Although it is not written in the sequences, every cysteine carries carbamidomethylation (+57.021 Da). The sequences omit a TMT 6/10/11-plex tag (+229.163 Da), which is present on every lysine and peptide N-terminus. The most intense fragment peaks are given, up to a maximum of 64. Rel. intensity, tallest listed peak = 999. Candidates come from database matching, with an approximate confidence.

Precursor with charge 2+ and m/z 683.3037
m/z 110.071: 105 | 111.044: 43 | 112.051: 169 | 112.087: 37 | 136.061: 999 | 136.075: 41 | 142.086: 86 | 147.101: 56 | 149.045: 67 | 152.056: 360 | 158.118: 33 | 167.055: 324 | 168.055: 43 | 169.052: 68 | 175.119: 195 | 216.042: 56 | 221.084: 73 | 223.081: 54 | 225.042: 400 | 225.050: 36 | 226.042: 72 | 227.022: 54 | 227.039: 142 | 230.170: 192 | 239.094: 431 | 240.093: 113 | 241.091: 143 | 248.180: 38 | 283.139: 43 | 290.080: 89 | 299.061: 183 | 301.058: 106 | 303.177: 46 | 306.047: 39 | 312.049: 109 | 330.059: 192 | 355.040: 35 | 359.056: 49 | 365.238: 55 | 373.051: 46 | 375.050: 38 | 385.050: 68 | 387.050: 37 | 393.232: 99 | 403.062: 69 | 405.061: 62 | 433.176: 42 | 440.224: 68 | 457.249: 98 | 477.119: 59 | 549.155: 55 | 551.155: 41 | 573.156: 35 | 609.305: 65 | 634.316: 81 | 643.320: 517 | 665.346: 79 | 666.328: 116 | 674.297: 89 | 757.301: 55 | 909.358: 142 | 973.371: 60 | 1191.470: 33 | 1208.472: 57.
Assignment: YSEGY(+79.97)PGQR, 0.99
Precursor error: -2.7 ppm
Bond coverage: 6 of 8
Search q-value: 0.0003
Source protein: Serine hydroxymethyltransferase, cytosolic (SHMT1, P34896)
Position in protein: 73-81
Species: Homo sapiens
Precursor neutral mass: 1364.593 Da
Residues whose order the peaks leave open: S2-E3, P6-G7
Peak labels:
| m/z | ion |
|---|---|
| 112.09 | imm R-NH3 |
| 136.08 | imm Y |
| 175.12 | y1+ |
| 216.04 | imm Y(ph) |
| 230.17 | cleaved tag |
| 303.18 | y2+ |
| 365.24 | a1+ |
| 393.23 | b1+ |
| 440.22 | y4-NH3+ |
| 457.25 | y4+ |
| 609.31 | b3+ |
| 634.32 | parent-H3PO4++ |
| 666.33 | b4+ |
| 674.30 | parent-H2O++ |
| 757.30 | y6+ |
| 909.36 | b5+ |
| 973.37 | y8+ |

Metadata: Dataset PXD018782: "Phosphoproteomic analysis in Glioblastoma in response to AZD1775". The sample material stems from Homo sapiens. Sample details: strain: patient-derived xenograft line GBM12; material: glioblastoma xenograft tumour tissue; health: glioblastoma; method: TMT10plex labelling. Protein digestion was performed with trypsin. The fragmentation method was HCD.